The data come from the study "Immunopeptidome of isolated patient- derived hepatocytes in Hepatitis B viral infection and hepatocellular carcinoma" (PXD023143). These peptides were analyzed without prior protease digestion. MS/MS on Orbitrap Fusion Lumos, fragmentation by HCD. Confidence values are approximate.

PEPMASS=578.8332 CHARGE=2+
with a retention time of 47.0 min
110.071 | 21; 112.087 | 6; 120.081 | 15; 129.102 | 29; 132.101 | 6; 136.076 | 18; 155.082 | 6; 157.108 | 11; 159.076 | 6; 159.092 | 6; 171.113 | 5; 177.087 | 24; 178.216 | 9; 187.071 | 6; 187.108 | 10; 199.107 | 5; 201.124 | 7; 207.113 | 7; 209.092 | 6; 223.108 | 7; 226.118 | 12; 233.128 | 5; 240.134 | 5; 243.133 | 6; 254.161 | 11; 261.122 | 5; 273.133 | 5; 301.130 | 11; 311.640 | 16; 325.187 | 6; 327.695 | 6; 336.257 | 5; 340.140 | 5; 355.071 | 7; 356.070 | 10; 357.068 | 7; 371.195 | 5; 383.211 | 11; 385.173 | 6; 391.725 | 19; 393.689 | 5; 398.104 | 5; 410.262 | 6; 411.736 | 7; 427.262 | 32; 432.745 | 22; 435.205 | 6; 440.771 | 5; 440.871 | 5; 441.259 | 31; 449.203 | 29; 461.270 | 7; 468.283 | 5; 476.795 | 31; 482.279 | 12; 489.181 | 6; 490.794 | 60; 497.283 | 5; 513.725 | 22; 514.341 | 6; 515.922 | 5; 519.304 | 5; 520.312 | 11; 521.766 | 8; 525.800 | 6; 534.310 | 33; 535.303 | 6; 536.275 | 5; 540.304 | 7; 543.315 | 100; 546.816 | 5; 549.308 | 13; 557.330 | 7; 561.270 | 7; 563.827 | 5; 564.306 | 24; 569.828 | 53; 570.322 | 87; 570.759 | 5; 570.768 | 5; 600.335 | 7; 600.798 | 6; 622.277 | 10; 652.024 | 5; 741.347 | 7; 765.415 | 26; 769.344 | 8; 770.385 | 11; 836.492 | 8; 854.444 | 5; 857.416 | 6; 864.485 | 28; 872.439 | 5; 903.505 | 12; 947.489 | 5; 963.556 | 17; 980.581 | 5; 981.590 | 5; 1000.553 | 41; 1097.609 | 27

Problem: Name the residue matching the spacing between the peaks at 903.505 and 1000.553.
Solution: The separation is 97.048, consistent with proline (P) at residue mass 97.053.

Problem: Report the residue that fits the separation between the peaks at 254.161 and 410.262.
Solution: It works out to 156.101, which fits arginine (R) (residue mass 156.101).

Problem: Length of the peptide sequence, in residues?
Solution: It contains 10 residues.

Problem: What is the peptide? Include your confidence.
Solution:
#1 RPRFPQVVSA 99%

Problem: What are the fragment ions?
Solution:
112.087	R-NH3 immonium
120.081	F immonium
159.076	y2-H2O
177.087	y2
187.108	int(VS)
226.118	int(PQ)
254.161	b2
325.187	int(PQV)
327.695	b5++
383.211	b6-NH3++
391.725	b6++
410.262	b3
432.745	b7-NH3++
441.259	b7++
482.279	b8-NH3++
490.794	b8++
525.800	b9-NH3++
534.310	b9++
540.304	b4-NH3
557.330	b4
569.828	p-H2O++
570.322	p-NH3++
600.335	y6
765.415	b6-NH3
864.485	b7-NH3
903.505	y8
963.556	b8-NH3
980.581	b8
981.590	b8 13C
1000.553	y9

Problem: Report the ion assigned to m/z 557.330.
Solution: Assignment for m/z 557.330: b4, i.e. the first 4 residues (RPRF), charge 1+.

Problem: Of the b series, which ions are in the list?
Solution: b2, b3, b4, b5, b6, b7, b8 and b9.

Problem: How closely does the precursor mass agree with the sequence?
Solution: The calculated value is m/z 578.8329, and the resulting error is +0.5 ppm.

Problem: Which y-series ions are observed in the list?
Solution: y2, y6, y8 and y9.